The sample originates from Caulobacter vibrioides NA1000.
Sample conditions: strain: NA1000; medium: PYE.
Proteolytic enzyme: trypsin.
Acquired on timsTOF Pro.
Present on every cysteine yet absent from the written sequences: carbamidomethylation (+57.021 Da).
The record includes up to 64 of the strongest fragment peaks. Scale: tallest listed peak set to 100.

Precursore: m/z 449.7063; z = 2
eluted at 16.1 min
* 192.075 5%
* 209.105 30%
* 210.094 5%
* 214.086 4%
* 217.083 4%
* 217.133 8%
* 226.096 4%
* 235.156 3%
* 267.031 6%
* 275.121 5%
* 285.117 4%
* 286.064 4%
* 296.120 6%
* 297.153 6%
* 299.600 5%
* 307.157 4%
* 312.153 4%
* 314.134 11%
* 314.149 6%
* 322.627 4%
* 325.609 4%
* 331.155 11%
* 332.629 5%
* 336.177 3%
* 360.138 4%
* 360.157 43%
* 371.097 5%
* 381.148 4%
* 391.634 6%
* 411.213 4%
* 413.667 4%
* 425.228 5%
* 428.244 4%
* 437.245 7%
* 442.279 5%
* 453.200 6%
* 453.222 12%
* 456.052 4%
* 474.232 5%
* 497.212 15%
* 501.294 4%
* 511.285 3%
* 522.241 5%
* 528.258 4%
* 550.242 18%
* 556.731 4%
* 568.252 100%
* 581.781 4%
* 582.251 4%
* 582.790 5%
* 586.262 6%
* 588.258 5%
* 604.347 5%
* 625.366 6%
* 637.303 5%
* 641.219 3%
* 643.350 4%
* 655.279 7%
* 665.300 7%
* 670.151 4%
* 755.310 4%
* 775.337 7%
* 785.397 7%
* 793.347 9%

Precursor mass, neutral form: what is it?
The expression (m/z − 1.00728) × 2 evaluates to 897.398 Da.

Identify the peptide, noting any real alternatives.
AHPFDPQS
Confidence: very strong, 99%
Close rivals: nothing close

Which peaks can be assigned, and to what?
b2 (209.105), y2-NH3 (217.083), y3-NH3 (314.134), y3 (331.155), a4 (425.228), b4 (453.222), internal HPFD (497.212), b5-H2O (550.242), b5 (568.252), a6 (637.303), b6 (665.300), b7-H2O (775.337), b7 (793.347)

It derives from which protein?
Uncharacterized protein (CCNA_02025, A0A0H3C9M9), residues 81 to 88.